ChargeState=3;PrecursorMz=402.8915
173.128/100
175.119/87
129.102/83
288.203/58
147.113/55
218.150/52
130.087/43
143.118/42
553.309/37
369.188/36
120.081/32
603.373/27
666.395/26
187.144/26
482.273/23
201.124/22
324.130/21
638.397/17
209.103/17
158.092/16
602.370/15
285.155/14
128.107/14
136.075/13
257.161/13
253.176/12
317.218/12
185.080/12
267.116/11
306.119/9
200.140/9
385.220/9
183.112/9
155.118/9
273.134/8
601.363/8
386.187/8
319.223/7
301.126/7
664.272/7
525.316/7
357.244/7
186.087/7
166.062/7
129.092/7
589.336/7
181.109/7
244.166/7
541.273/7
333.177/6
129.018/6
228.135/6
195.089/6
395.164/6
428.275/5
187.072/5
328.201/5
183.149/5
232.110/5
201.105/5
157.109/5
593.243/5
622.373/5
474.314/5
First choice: RPDIAIHADAK 99%
Modifications: none
Elemental formula: C52H87N17O16
Calculated monoisotopic mass: 1205.6517 Da
Precursor mass error: +0.8 ppm
Bond coverage: 7 of 10
Taxon: Proteus mirabilis
Order taken from the database: R1-D3, H7-A8
Assignments: 129.102 = y1-H2O, 147.113 = y1, 218.150 = y2, 130.087 = y1-NH3, 553.309 = b5, 369.188 = b3, 666.395 = b6, 482.273 = b4, 201.124 = y2-NH3, 324.130 = internal HAD, 638.397 = a6, 200.140 = y2-H2O, 525.316 = a5, 541.273 = y5, 333.177 = y3, 395.164 = internal HADA

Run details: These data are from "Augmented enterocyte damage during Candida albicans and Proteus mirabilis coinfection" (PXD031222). The study's record names Candida albicans and Proteus mirabilis HI4320. Sample conditions: strain: HI4320; medium: KBM cell culture medium; treatment: none (unconditioned medium); time: 5 h. The protein sample was treated with trypsin for digestion. The measurements were made on Q Exactive HF.